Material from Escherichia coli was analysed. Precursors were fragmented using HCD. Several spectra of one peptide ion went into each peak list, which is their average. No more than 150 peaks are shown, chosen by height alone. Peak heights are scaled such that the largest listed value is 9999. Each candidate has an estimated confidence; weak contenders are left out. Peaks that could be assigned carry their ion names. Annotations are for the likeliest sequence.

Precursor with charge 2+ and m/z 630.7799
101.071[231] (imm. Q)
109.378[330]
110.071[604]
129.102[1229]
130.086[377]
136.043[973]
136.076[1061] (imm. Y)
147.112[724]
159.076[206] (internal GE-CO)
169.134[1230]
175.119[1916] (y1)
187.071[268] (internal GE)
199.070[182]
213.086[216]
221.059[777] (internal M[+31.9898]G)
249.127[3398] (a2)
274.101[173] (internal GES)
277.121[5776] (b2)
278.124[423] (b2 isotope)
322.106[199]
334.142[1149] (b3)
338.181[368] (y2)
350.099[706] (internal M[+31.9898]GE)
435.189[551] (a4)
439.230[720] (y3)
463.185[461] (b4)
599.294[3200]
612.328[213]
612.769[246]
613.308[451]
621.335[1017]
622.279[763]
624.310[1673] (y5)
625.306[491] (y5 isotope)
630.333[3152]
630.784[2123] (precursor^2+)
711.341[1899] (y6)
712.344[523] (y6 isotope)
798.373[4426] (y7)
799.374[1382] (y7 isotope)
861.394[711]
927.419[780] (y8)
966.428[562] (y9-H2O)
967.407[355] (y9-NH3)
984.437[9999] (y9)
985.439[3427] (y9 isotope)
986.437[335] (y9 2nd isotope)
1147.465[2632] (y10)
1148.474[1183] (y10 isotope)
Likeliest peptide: LM[+31.9898]GESSGQTYR, 0.99
Modified residues: dioxidation on M2; Molecular formula: C50H81N15O21S; Monoisotopic mass: 1259.5452 Da; Explained intensity: 76%; Bond coverage: 9 of 10